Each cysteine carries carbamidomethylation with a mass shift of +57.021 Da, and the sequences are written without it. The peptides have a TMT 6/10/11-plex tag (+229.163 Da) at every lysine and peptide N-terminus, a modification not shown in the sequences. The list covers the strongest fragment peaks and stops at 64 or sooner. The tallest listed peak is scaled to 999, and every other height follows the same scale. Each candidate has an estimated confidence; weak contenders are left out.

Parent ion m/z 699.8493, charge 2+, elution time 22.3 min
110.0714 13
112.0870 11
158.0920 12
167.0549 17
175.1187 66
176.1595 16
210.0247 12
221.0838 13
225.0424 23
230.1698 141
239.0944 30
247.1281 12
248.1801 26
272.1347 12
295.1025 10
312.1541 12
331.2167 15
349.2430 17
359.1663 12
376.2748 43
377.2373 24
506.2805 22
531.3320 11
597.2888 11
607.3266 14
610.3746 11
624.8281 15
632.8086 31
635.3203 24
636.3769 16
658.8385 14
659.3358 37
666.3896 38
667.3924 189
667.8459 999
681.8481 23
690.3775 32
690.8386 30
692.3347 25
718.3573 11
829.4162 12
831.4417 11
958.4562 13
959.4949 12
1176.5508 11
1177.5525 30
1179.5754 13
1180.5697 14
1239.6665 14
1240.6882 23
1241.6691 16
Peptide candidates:
  FEEM[+15.9949]LQSNR (0.90)
Modified residues: oxidation on M4
Elemental formula: C56[13C]4H96N15[15N]O20S
Error: +2.0 ppm
Matched intensity: 63%
Measured neutral mass: 1397.684 Da
Labelled peaks:
- 667.85: parent-CH4SO++
- 230.17: tag ion
- 175.12: y1+
- 690.84: parent-H2O++
- 377.24: b1+
- 635.32: b3+
- 506.28: b2+
- 349.24: a1+
- 607.33: a3+
- 958.46: y8-CH4SO+
- 272.13: y2-NH3+
- 359.17: y3-NH3+
- 829.42: y7-CH4SO+
- 158.09: y1-NH3+
- 831.44: b5-CH4SO+
- 718.36: b4-CH4SO+
- 112.09: immonium R-NH3

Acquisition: Sample from Oceanidesulfovibrio marinus. Digestion protease: trypsin. These are HCD spectra acquired on Q Exactive Plus.